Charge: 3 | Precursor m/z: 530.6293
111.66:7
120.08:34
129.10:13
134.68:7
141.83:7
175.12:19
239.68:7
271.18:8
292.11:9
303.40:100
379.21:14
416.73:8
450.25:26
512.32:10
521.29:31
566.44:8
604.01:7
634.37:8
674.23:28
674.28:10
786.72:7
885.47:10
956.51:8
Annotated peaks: immonium F 120.08; y_1 175.12; y_3 379.21; y_4 450.25; y_5 521.29; y_6 634.37; b_8 885.47; b_9 956.51
Peptide matches:
- KSLLQEADALAAGFR [high]
PTMs: none
Chemical formula: C70H116N20O22
Calculated monoisotopic mass: 1588.8573 Da
Error: +5.5 ppm
Cleavages seen: 6 of 14
Neutral mass: 1588.866 Da
Peptide ends: one end was not made by the enzyme

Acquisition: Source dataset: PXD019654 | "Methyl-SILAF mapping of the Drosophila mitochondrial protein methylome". Origin (species): Drosophila melanogaster. Enzymatic digestion was performed using trypsin. Fragmentation type: HCD.